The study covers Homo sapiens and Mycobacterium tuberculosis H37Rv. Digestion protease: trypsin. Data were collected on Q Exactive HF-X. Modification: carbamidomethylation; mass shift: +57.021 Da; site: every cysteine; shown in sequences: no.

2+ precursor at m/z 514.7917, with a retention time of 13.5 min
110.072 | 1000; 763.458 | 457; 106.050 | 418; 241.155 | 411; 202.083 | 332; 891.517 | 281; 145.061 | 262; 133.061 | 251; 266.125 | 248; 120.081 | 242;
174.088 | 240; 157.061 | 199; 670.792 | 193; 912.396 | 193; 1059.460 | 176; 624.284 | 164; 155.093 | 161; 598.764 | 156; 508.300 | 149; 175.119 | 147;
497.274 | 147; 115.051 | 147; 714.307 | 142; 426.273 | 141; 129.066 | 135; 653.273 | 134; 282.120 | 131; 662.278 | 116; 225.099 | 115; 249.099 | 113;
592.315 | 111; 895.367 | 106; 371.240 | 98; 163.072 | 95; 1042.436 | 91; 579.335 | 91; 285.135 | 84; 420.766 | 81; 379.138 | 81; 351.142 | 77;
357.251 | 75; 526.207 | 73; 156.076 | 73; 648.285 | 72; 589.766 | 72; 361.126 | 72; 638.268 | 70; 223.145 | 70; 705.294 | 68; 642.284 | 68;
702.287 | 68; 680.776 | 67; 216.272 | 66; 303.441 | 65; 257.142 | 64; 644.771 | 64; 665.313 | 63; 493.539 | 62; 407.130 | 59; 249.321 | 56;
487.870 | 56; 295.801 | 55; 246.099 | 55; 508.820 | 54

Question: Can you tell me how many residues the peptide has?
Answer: 9 residues in total.

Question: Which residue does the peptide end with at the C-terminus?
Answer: Residue: arginine (R).

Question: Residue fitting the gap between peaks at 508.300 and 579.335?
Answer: For a gap of 71.035, the match is alanine (A), with residue mass 71.037.

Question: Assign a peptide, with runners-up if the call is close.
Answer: HQALAHPVR
Est. probability: 0.99
Competing matches: none

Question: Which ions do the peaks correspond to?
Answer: 110.072: H immonium; 175.119: y1; 249.099: b2-NH3; 266.125: b2; 371.240: y3; 508.300: y4; 579.335: y5; 763.458: y7; 891.517: y8